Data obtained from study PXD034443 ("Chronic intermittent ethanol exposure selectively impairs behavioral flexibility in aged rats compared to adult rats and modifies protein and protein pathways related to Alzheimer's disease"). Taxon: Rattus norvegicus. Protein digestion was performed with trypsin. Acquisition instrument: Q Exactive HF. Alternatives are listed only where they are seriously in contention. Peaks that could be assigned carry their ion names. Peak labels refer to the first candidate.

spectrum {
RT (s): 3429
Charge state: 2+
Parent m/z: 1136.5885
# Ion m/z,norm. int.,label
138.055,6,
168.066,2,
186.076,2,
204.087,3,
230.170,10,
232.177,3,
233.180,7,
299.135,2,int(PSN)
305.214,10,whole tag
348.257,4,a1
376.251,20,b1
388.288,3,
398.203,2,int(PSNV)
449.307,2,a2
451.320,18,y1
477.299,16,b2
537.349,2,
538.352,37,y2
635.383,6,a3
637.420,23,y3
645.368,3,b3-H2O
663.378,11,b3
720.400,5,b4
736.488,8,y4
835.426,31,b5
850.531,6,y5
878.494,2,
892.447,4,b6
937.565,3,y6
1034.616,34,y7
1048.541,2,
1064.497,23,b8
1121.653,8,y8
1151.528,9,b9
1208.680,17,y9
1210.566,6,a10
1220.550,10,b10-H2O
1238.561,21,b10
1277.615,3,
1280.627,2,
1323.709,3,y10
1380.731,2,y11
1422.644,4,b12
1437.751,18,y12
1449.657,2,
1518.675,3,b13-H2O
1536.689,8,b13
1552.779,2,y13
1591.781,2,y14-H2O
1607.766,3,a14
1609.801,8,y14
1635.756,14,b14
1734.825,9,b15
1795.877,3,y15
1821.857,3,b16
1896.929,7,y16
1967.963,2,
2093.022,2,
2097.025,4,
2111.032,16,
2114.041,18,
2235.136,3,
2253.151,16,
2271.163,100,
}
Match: [+304.2071]-ATWGDGGDSSPSNVVSK[+304.2071]
Assignment confidence: 99%
Also possible: -
Mods: a TMTpro tag on the N-terminus and a TMTpro tag on K17
Elemental formula: C85[13C]14H156N22[15N]4O34
Calculated monoisotopic mass: 2271.1628 Da
Precursor error: -0.2 ppm
Source protein: Synaptosomal-associated protein 23 (Snap23, O70377)
Protein's organism: Rattus norvegicus
Residues the ladder does not order: none